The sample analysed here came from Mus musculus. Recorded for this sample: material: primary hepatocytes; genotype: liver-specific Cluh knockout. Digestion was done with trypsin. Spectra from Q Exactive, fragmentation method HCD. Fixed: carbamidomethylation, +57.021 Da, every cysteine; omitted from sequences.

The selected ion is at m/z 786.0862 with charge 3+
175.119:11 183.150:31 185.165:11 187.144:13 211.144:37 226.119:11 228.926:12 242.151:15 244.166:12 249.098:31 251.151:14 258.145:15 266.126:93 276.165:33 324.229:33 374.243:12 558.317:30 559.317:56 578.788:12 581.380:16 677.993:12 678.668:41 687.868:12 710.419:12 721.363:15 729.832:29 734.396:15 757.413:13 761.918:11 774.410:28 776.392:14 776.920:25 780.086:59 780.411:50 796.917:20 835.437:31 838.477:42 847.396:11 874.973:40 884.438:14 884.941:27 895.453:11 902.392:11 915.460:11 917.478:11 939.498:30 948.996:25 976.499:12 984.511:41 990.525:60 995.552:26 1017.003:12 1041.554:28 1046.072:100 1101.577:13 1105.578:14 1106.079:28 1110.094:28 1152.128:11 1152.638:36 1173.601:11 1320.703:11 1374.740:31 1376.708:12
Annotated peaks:
249.098  b2-NH3
258.145  y2-H2O
266.126  b2
687.868  y12^2
780.086  precursor-H2O^3
780.411  precursor-NH3^3
796.917  y14^2
835.437  b8
874.973  y16^2
948.996  b17^2
984.511  b18^2
995.552  y18^2
1046.072  y19^2
1101.577  y20-NH3^2
1105.578  b20^2
1106.079  b20^2 13C
1110.094  y20^2
1374.740  y12
Best candidate: HQTLQGVAFPISRDAFQALEK [99%]
Formula: C106H166N30O31
Error: +1.4 ppm
Share of listed intensity explained: 41%
Bonds covered: 10 of 20
Species: Mus musculus
Residues whose order the peaks leave open: L4-Q5, G6-V7, P10-Q17, L19-E20